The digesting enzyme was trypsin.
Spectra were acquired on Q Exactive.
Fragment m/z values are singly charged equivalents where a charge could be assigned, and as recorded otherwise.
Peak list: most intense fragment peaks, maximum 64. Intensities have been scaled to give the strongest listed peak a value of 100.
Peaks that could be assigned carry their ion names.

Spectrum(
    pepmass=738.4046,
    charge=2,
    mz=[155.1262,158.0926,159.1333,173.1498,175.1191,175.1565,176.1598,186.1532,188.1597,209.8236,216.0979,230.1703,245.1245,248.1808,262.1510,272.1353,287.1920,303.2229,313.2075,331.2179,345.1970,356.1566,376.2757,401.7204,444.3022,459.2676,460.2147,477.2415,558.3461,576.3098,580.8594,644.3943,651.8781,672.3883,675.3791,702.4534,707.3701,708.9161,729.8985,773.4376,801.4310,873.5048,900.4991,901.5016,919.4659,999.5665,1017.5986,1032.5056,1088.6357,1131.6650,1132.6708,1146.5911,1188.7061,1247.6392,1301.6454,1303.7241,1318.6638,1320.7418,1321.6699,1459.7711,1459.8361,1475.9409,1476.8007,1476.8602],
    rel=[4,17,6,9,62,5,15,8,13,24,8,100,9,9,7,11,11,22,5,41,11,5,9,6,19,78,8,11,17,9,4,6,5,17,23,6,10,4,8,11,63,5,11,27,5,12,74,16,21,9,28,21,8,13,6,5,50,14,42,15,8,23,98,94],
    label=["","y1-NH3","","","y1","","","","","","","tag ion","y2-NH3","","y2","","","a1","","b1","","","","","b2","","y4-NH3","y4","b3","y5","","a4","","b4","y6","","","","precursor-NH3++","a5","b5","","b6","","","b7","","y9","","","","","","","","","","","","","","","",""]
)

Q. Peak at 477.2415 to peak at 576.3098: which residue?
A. Here the gap is 99.0683, a match for valine (V) with its residue mass of 99.0684.

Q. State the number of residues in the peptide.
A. Residues: 11.

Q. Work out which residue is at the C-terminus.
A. Arginine (R)

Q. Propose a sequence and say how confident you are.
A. [TMT6plex]-TLNNEVVSQSR 99%

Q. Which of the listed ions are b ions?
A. b1, b2, b3, b4, b5, b6 and b7.

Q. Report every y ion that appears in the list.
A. y1, y2, y4, y5, y6 and y9.

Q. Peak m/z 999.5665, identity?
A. That's b7 at m/z 999.5665, in other words the first 7 residues (TLNNEVV), charge 1+.

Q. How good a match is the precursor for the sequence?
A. The m/z calculates to 738.4044, so the error is +0.3 ppm.